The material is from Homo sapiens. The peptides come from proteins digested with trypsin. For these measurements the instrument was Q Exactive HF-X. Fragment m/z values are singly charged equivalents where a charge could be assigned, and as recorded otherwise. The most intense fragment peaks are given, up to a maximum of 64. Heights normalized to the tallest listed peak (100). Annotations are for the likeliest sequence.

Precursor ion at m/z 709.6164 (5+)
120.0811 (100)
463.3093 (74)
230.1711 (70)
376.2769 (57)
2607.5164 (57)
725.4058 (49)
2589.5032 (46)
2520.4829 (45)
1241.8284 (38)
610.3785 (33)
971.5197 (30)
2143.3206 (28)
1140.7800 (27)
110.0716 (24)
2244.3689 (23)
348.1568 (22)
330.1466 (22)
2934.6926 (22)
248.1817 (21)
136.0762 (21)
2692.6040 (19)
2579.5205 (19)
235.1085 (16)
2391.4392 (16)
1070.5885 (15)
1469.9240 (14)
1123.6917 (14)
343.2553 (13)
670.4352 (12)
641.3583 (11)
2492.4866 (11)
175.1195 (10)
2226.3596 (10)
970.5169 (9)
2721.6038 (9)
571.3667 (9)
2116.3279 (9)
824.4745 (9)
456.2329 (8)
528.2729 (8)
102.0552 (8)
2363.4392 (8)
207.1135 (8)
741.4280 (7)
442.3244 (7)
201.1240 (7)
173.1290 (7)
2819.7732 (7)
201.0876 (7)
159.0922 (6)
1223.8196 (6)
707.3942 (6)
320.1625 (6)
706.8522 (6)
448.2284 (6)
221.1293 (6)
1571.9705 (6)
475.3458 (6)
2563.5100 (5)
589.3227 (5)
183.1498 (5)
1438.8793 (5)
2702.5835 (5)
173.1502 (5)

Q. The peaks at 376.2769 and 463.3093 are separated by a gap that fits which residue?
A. The peaks are 87.0324 apart, matching serine (S) with residue mass 87.0320.

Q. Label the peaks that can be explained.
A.
| m/z | ion |
|---|---|
| 102.0552 | imm(E) |
| 120.0811 | imm(F) |
| 173.1290 | int SL-CO |
| 201.1240 | int SL |
| 207.1135 | int FS-CO |
| 230.1711 | cleaved tag |
| 235.1085 | int FS |
| 330.1466 | int TPM |
| 343.2553 | b1 |
| 376.2769 | y1 |
| 442.3244 | b2 |
| 463.3093 | y2 |
| 571.3667 | b3 |
| 610.3785 | y3 |
| 670.4352 | b4 |
| 707.3942 | y4-H2O |
| 725.4058 | y4 |
| 824.4745 | y5 |
| 1140.7800 | b6 |
| 1223.8196 | b7-H2O |
| 1241.8284 | b7 |
| 1469.9240 | b9 |
| 2143.3206 | b13 |
| 2226.3596 | b14-H2O |
| 2244.3689 | b14 |
| 2363.4392 | a15 |
| 2391.4392 | b15 |
| 2492.4866 | a16 |
| 2520.4829 | b16 |
| 2579.5205 | a17 |
| 2589.5032 | b17-H2O |
| 2607.5164 | b17 |
| 2702.5835 | b18-H2O |
| 2934.6926 | b20 |

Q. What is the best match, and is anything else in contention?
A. {"[TMT6plex]-LVEVIK[TMT6plex]TPMTSQK[TMT6plex]TFESLVDFSK[TMT6plex]": 0.99}

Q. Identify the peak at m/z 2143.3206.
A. m/z 2143.3206, ion b13, the first 13 residues (LVEVIKTPMTSQK), charge 1+.

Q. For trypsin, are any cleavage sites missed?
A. Count: 2. Location: after K6 and K13.

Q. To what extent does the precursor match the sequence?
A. From the calculated m/z, 709.6162, an error of +0.3 ppm follows.

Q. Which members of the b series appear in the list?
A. b1, b2, b3, b4, b6, b7, b9, b13, b14, b15, b16, b17 and b20.